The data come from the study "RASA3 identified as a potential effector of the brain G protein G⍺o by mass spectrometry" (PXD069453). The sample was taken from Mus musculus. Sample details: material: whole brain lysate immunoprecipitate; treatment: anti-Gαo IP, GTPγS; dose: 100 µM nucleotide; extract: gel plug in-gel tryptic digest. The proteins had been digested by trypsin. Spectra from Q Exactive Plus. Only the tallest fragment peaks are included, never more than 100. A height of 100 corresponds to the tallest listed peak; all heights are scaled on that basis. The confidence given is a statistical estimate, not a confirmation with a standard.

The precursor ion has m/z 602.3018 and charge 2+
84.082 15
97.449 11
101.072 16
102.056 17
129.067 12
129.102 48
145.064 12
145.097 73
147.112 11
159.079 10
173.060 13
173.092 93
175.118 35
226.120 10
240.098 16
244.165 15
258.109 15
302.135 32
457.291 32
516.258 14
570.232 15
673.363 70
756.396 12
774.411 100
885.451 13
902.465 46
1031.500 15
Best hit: TAEQTSEGRPK
Probability correct: 99%
Alternatives: none
PTMs: none
Matched intensity: 85%
Source protein: Protein cordon-bleu (Cobl, Q5NBX1)
Precursor neutral mass: 1202.589 Da
Fragment ions: 84.08 (imm. K-NH3), 101.07 (imm. Q), 102.06 (imm. E), 129.10 (y1-H2O), 145.10 (a2), 147.11 (y1), 173.09 (b2), 240.10 (EQ-H2O internal), 244.17 (y2), 258.11 (EQ internal), 302.14 (b3), 457.29 (y4), 516.26 (y9²⁺), 673.36 (y6), 756.40 (y7-H2O), 774.41 (y7), 885.45 (y8-NH3), 902.47 (y8), 1031.50 (y9)